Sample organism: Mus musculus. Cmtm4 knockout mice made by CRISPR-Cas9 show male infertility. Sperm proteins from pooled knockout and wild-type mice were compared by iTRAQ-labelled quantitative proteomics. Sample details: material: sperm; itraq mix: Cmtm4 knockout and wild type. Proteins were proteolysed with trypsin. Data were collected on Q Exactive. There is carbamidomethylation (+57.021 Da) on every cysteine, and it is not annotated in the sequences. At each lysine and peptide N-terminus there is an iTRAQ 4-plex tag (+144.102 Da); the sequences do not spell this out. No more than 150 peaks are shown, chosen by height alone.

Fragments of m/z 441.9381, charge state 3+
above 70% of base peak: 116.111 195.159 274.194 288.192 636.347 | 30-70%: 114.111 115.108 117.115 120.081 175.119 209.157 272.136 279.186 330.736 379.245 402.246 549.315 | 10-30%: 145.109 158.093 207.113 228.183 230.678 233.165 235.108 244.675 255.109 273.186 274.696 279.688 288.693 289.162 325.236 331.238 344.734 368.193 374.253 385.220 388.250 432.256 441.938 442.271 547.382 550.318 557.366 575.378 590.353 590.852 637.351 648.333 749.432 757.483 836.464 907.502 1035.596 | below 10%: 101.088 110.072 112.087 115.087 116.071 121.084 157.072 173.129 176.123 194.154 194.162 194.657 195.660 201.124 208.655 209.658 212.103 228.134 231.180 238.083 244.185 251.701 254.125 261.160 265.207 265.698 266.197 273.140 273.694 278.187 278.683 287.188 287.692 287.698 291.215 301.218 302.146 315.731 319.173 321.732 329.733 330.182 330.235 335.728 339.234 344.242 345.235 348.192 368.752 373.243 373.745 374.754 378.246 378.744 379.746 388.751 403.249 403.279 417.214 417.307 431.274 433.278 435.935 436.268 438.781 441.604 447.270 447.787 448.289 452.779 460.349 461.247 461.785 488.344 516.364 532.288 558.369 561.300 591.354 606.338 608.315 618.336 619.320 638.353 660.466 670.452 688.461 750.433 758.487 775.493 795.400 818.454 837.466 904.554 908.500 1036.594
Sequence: KASLSFLNR
Estimated confidence: 99%
Modified residues: only the fixed ones
Formula: C54[13C]6H102N16[15N]2O15
Error: +0.8 ppm
Matched intensity: 66%
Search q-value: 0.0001
Species: Mus musculus
Neutral mass: 1322.792 Da
Termini: one end was not made by the enzyme
Stretches of unproven order: none
Ion assignments: 175.119 y(1) | 289.162 y(2) | 402.246 y(3) | 549.315 y(4) | 636.347 y(5) | 749.432 y(6) | 836.464 y(7) | 907.502 y(8) | 417.307 b(1) | 209.157 b(1)++ | 488.344 b(2) | 244.675 b(2)++ | 575.378 b(3) | 288.192 b(3)++ | 688.461 b(4) | 344.734 b(4)++ | 775.493 b(5) | 388.250 b(5)++ | 461.785 b(6)++ | 158.093 y(1)-NH3 | 272.136 y(2)-NH3 | 385.220 y(3)-NH3 | 532.288 y(4)-NH3 | 618.336 y(5)-H2O | 619.320 y(5)-NH3 | 818.454 y(7)-H2O | 557.366 b(3)-H2O | 279.186 b(3)-H2O++ | 670.452 b(4)-H2O | 335.728 b(4)-H2O++ | 757.483 b(5)-H2O | 379.245 b(5)-H2O++ | 904.554 b(6)-H2O | 452.779 b(6)-H2O++ | 460.349 a(2) | 547.382 a(3) | 660.466 a(4) | 435.935 precursor-H2O+++ | 441.938 precursor+++ | 173.129 int SL-CO | 201.124 int SL | 207.113 int SF-CO | 228.134 int LN | 233.165 int FL-CO | 235.108 int SF | 261.160 int FL | 330.182 int LSF-H2O | 348.192 int LSF | 112.087 imm(R-NH3) | 120.081 imm(F) | 145.109 intact tag | 114.111 reporter | 115.108 reporter | 116.111 reporter | 117.115 reporter | 121.084 imm(F) iso1 | 176.123 y(1) iso1 | 209.658 b(1)++ iso1 | 273.140 y(2)-NH3 iso1 | 279.688 b(3)-H2O++ iso1 | 288.693 b(3)++ iso1 | 345.235 b(4)++ iso1 | 379.746 b(5)-H2O++ iso1 | 388.751 b(5)++ iso1 | 403.249 y(3) iso1 | 436.268 precursor-H2O+++ iso1 | 442.271 precursor+++ iso1 | 550.318 y(4) iso1 | 558.369 b(3)-H2O iso1 | 637.351 y(5) iso1 | 638.353 y(5) iso2 | 750.433 y(6) iso1 | 758.487 b(5)-H2O iso1 | 837.466 y(7) iso1 | 908.500 y(8) iso1